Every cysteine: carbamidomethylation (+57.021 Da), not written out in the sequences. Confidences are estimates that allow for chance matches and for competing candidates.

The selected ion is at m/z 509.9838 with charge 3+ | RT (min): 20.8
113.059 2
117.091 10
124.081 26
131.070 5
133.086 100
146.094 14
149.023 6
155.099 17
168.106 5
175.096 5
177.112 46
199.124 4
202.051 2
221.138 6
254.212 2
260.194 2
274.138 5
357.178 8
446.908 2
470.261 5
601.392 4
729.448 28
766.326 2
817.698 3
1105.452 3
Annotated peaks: y2 260.194; b3 274.138; y5 601.392; y7 729.448
Top hit: TTALVSLIGAIDLLK
P(correct): 0.90
Chemical formula: C70H126N16O21
Calculated monoisotopic mass: 1526.9283 Da
Precursor mass error: +0.8 ppm
Share of listed intensity explained: 13%
Bonds covered: 4 of 14
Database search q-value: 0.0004
Neutral mass: 1526.930 Da
Stretches of unproven order: T1-A3, L4-I8, G9-A10, I11-L13, L14-K15

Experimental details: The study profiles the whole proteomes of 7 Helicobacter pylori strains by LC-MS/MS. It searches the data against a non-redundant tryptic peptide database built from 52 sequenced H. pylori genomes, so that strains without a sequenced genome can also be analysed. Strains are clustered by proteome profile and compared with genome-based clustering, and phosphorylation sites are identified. Experimental condition: organism: Helicobacter pylori. Proteolysis was carried out with trypsin.